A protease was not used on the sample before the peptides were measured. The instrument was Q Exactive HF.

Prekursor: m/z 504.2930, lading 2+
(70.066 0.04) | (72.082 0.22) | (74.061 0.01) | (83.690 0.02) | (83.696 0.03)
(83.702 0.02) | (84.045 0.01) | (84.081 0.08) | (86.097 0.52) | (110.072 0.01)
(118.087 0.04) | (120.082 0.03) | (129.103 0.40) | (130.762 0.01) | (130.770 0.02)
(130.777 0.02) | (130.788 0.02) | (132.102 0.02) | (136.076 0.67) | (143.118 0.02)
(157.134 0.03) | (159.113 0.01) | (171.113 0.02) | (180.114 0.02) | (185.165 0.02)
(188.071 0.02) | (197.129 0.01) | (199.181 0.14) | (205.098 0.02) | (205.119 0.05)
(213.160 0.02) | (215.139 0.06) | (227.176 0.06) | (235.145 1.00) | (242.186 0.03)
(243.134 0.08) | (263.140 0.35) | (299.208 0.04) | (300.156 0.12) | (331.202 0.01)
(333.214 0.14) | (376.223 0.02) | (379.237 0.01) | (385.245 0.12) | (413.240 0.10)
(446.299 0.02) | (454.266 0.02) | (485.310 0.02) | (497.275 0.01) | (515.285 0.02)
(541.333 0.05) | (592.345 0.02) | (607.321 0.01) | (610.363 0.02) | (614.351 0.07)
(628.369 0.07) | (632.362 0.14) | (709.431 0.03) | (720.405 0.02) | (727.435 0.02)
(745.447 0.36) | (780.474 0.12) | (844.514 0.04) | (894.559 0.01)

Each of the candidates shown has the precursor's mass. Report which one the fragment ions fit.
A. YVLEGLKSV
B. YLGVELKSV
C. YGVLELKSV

Option A.

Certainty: 99%
Peak identities: y1 at 118.087 | y2 at 205.119 | y3 at 333.214 | y4 at 446.299 | y6 at 632.362 | y7 at 745.447 | y8 at 844.514 | b2 at 263.140 | b3 at 376.223 | y4-NH3(2+) at 215.139 | y5-H2O at 485.310 | y6-H2O at 614.351 | y7-H2O at 727.435 | a2 at 235.145 | int. GL-CO at 143.118 | int. GL at 171.113 | int. VL-CO at 185.165 | int. VL at 213.160 | int. LK at 242.186 | int. LE at 243.134 | int. GLK at 299.208 | int. LEG at 300.156 | int. LEGL at 413.240 | V immonium at 72.082 | E-H2O immonium at 84.045 | K-NH3 immonium at 84.081 | L/I immonium at 86.097 | Y immonium at 136.076